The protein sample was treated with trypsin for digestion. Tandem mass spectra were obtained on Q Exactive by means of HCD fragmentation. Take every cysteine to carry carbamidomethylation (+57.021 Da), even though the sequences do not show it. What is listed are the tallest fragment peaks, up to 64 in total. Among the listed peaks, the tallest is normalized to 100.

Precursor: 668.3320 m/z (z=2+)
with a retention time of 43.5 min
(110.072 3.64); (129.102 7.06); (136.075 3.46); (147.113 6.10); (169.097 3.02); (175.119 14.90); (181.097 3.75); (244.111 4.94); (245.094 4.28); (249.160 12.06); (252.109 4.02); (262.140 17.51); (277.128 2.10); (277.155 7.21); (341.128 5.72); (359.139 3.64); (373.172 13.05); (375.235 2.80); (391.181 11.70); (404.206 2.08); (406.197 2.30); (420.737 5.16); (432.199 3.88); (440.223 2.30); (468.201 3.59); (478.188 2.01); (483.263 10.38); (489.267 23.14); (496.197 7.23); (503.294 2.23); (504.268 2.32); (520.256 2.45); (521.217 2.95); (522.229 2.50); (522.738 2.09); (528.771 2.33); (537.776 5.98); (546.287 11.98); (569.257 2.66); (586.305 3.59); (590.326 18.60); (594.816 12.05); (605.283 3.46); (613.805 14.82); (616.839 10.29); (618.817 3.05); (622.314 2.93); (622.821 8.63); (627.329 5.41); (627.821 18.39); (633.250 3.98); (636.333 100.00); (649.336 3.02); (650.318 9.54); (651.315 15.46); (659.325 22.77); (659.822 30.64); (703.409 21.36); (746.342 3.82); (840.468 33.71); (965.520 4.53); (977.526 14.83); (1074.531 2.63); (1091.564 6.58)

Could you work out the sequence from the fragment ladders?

Precursor m/z = 668.3320, charge = 2+, neutral mass = 1334.649 Da.

y ions read from the C-terminal end; the starting point is water plus a proton (19.018):
y1 175.119: +156.101 = R
y3 375.235: +200.116 = a mass that would fit L/I + S, or T + V
y4 503.294: +128.059 = Q
y5 590.326: +87.032 = S
y6 703.409: +113.083 = L/I
y7 840.468: +137.059 = H
y8 977.526: +137.058 = H
y9 1091.564: +114.038 = N
MH+ exceeds the last y ion by 244.09, corresponding to a mass that would fit M(+15.99) + P

Starting from a proton (1.007), the b series reads from the N-terminus:
b2 245.094: +244.087 = a mass that would fit D + E, or M(+15.99) + P
b3 359.139: +114.045 = N
b4 496.197: +137.058 = H
b5 633.250: +137.053 = H
b6 746.342: +113.092 = L/I

Combined: <gap 244.087>NHHLSQ<gap 200.116>R. These steps give only the mass of each gap. L is written for L/I.

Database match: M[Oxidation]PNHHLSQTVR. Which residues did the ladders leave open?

M[Oxidation]P weighs 244.088, for the gap of 244.087.
TV weighs 200.116, for the gap of 200.116.
Peptide mass: 1334.651 Da (calculated).

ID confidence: 99%
What each peak is: imm(H) at 110.072 | y1 at 175.119 | b2-CH4SO at 181.097 | b2 at 245.094 | internal-NH at 252.109 | b3-H2O at 341.128 | b3 at 359.139 | y3 at 375.235 | y7++ at 420.737 | b4-CH4SO at 432.199 | a4 at 468.201 | b4-H2O at 478.188 | y8++ at 489.267 | b4 at 496.197 | y4 at 503.294 | b9-H2O++ at 522.738 | y9-NH3++ at 537.776 | y9++ at 546.287 | b5-CH4SO at 569.257 | y10-NH3++ at 586.305 | y5 at 590.326 | y10++ at 594.816 | b5 at 633.250 | p-CH4SO++ at 636.333 | p-H2O++ at 659.325 | p-NH3++ at 659.822 | y6 at 703.409 | b6 at 746.342 | y7 at 840.468 | y8 at 977.526 | y9 at 1091.564